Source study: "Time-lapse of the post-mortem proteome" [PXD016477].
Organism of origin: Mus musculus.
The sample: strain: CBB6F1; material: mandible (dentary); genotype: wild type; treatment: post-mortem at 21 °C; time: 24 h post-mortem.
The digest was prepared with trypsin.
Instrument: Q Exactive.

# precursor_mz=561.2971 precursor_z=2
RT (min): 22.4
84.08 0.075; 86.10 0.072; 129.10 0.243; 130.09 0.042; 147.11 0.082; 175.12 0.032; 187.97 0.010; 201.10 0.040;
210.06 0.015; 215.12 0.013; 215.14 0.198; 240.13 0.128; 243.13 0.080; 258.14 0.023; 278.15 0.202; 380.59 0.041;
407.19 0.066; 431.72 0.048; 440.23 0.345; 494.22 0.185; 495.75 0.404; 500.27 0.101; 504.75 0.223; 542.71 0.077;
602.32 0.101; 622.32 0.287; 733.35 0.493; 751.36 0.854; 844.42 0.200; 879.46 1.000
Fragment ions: y1 = 147.11 | y2 = 278.15 | y3 = 407.19 | y4 = 494.22 | y5 = 622.32 | y6 = 751.36 | y7 = 879.46 | y7++ = 440.23 | y8++ = 504.75 | b2 = 243.13 | b4 = 500.27 | y1-H2O = 129.10 | y1-NH3 = 130.09 | y6-H2O = 733.35 | y7-NH3++ = 431.72 | y8-H2O++ = 495.75 | a2 = 215.14 | internal-EK-H2O = 240.13 | internal-EK = 258.14 | Imm-K-NH3 = 84.08 | Imm-L/I = 86.10
Assignment: LEKEKSEMK
Posterior probability: 99%
Close rivals: -
PTMs: none
Precursor mass error: -0.1 ppm
Matched intensity: 91%
Bond coverage: 8 of 8
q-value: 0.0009
Order not shown by the fragments: none